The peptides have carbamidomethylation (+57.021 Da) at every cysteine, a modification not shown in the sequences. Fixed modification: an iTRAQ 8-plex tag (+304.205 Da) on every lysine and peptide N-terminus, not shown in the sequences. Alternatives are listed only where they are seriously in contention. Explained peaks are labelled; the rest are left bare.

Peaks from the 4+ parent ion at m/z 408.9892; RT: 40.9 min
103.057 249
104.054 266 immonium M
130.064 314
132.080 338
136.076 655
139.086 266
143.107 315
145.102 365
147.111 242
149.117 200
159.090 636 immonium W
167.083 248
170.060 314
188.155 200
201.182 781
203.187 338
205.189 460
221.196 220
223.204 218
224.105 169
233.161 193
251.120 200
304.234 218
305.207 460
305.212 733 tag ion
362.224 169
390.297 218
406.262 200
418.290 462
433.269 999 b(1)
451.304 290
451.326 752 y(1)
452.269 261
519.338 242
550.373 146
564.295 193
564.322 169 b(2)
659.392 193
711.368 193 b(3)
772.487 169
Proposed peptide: QMFLATWK
Match confidence: fairly high
Modifications: only the fixed ones
Calculated monoisotopic mass: 1631.9319 Da
Error: -2.6 ppm
Share of listed intensity explained: 28%
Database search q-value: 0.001
Precursor neutral mass: 1631.928 Da
Residues the ladder does not order: L4-W7

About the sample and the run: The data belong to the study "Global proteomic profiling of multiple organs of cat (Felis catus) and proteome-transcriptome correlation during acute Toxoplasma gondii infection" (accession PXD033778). Sample species: Felis catus. Sample conditions: time: 7 days post-infection. Proteins were cut into peptides with trypsin. Instrument for these spectra: TripleTOF 5600.